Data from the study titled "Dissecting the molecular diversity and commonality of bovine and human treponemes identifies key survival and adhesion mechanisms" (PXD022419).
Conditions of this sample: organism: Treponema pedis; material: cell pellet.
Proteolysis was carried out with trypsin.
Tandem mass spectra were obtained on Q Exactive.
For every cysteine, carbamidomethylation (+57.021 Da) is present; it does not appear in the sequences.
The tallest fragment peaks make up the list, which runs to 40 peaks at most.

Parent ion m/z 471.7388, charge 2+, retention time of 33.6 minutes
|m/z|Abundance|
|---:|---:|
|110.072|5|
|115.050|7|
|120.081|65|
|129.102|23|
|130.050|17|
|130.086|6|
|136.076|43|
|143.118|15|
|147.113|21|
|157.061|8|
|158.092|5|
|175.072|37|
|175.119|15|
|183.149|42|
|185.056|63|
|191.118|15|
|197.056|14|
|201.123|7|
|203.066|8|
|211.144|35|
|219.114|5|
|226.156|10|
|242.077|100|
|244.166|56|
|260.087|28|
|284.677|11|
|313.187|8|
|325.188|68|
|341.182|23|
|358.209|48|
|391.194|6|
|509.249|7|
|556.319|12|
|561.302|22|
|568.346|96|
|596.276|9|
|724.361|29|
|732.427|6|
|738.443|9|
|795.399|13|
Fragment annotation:
- 120.081: Imm-F
- 136.076: Imm-Y
- 158.092: y1-NH3
- 175.119: y1
- 191.118: a2
- 219.114: b2
- 391.194: y3
- 561.302: y5
- 724.361: y6
- 795.399: y7
ID: FAYGISER (prob. 99%)
Modified residues: none
Calculated monoisotopic mass: 941.4607 Da
Error: +2.5 ppm
Bond coverage: 5 of 7
Protein match: Small ribosomal subunit protein uS4 (rpsD, S6A7T9)
Location: 62-69
Order not shown by the fragments: G4-I5, S6-E7